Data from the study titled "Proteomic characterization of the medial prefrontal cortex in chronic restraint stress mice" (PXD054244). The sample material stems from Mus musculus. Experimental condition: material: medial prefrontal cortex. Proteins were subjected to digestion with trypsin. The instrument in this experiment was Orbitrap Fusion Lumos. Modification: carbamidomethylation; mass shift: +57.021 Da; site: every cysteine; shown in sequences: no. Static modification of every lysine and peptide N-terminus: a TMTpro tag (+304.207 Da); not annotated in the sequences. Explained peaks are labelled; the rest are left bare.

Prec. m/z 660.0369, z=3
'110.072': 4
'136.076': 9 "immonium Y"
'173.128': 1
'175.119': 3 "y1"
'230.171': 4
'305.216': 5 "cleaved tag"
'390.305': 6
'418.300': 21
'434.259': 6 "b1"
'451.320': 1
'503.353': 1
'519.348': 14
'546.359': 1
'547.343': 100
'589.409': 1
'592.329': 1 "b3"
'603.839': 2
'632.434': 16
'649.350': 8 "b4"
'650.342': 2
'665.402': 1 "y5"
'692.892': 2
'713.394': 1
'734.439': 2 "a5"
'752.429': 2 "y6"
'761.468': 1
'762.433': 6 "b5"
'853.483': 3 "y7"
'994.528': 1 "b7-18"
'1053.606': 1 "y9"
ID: EASGLYSLTSTLYLR
Confidence in the match: secure, 99%
PTMs: only the fixed ones; Elemental formula: C83[13C]7H145N19[15N]2O28; Bonds covered: 9 of 14; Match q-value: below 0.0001; Protein: Basal cell adhesion molecule (Bcam, Q9R069); Protein positions: 204-218; Organism: Mus musculus; Precursor neutral mass: 1977.089 Da